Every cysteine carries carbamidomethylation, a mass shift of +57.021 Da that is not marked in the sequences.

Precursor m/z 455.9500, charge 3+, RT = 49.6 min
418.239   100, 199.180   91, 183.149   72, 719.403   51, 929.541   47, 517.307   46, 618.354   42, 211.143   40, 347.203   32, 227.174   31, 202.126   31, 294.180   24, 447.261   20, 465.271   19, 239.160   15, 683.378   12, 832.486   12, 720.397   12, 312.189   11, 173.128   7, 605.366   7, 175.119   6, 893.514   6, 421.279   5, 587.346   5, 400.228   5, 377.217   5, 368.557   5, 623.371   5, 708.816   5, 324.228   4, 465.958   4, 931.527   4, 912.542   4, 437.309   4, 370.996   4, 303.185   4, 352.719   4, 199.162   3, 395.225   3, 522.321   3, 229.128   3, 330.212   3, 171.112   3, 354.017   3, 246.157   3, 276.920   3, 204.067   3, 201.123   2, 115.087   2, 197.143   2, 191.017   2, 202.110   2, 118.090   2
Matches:
1. LLPLPLTTVATAR [fairly high]
PTMs: none
Formula: C63H112N16O17
Monoisotopic mass: 1364.8391 Da
Matched intensity: 79%
Backbone bonds with an ion: 11 of 12
Precursor neutral mass: 1364.828 Da
Order not shown by the fragments: none
Assigned peaks:
ion	m/z
y1	175.12
y2	246.16
y3	347.20
y4	418.24
y5	517.31
y6	618.35
y7	719.40
y8	832.49
y9	929.54
y9++	465.27
b2	227.17
b3	324.23
b4	437.31
y2-NH3	229.13
y4-H2O	400.23
a2	199.18
int VA	171.11
int TV-CO	173.13
int LP-CO	183.15
int TV	201.12
int LP	211.14
int PLT-H2O	294.18
int PLT	312.19
int LPLP	421.28
int PLPLTT	623.37

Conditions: The biological material was derived from Homo sapiens. The digest was prepared with trypsin. Fragmentation technique: HCD.